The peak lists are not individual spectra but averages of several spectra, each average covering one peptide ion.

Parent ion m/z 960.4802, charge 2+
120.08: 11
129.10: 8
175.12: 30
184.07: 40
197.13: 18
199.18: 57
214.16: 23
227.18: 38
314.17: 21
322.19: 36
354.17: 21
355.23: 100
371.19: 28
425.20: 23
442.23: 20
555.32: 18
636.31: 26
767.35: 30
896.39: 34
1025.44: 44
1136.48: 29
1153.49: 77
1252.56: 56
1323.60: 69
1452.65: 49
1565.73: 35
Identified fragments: y1 175.12; y2 322.19; y5 636.31; y6 767.35; y7 896.39; y8 1025.44; y9 1153.49; y10 1252.56; y11 1323.60; y12 1452.65; y13 1565.73; b2 227.18; b3 355.23; y9-NH3 1136.48; a2 199.18; internal LEA 314.17; internal QLE 371.19; internal QLEA 442.23; imm(F) 120.08
Top candidate: IIQLEAVQEEMANEFR (near certain)
PTMs: none; Monoisotopic mass: 1918.9459 Da; Intensity explained: 84%; Order not fixed by the main ion series: A12-E14

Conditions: Taxon: Escherichia coli. Fragmentation was done with HCD.